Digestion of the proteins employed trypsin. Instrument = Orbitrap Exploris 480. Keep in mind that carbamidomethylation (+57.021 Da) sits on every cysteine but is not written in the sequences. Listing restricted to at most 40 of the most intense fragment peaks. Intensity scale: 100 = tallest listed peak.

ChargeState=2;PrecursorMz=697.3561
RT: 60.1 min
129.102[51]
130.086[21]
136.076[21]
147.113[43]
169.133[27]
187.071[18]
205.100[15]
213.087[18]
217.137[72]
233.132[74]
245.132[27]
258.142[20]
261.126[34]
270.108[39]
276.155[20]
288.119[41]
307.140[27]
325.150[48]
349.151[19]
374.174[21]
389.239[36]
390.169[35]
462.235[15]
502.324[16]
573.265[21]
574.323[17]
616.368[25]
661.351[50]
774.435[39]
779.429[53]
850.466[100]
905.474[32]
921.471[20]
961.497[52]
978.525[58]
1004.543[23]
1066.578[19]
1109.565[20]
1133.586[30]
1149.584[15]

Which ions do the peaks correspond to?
{"147.113": "y1+", "574.323": "y5+", "661.351": "y6+", "774.435": "y7+", "905.474": "y8+", "1004.543": "y9+", "1133.586": "y10+", "261.126": "b2+", "390.169": "b3+", "129.102": "y1-H2O+", "130.086": "y1-NH3+", "233.132": "a2+", "258.142": "internal-ISG"}

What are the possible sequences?
* M[+15.9949]IEVMISGEQIK	0.90
* MIEVM[+15.9949]ISGEQIK	0.05
Too few site-determining ions to place the modification firmly.

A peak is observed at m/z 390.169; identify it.
m/z 390.169 is b3+: the first 3 residues (MIE), charge 1+.